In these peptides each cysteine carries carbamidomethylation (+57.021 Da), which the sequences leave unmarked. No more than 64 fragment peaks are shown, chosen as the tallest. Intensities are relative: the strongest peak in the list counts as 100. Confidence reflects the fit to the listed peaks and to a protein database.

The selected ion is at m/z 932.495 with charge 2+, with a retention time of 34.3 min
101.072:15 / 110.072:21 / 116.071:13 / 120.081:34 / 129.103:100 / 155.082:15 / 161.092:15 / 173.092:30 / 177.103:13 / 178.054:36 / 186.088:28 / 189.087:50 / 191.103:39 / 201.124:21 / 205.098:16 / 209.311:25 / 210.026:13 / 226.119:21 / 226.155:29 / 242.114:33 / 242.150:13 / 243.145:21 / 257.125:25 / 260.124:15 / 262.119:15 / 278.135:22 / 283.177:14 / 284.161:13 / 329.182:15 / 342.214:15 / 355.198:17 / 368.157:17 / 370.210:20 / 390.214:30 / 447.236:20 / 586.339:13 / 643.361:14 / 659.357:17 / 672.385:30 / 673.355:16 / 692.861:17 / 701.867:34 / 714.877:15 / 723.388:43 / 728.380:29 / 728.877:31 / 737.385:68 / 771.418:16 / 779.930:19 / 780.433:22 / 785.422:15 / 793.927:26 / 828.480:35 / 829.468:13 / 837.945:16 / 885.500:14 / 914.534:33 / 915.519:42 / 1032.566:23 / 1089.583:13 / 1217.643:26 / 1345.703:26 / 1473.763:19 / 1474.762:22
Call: KNFGPKGVGFGQGAGALSTA, probability 99%
PTMs: none | Calculated mass: 1862.9639 Da | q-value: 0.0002 | Observed mass: 1862.975 Da | Residues the ladder does not order: K1-N2, P5-K6, G7-V8, G13-A14, T19-A20
Assignments:
imm. Q 101.072
imm. F 120.081
internal GP 155.082
internal ST-CO 161.092
y2-H2O 173.092
internal FG-CO 177.103
internal GQ 186.088
internal ST 189.087
y2 191.103
internal LS 201.124
internal FG 205.098
b2-NH3 226.119
internal PK 226.155
internal GAL 242.150
b2 243.145
internal QGA 257.125
y3-H2O 260.124
internal NF 262.119
y3 278.135
internal GPK 283.177
internal GALS 329.182
internal KGVG 342.214
b3 390.214
b4 447.236
internal PKGVGF 586.339
b6 672.385
b14++ 673.355
b15-H2O++ 692.861
b15++ 701.867
b16-H2O++ 728.380
b16-NH3++ 728.877
b16++ 737.385
b17++ 793.927
b8 828.480
b9 885.500
b10 1032.566
b11 1089.583
b12 1217.643
b14 1345.703
b16 1473.763
y17 1474.762

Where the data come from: Sample species: Macrostomum lignano. The sample: strain: DV1; material: tail tissue; extract: deglycosylated. Digested with Lys-N. Fragmentation by HCD; spectra measured on Q Exactive.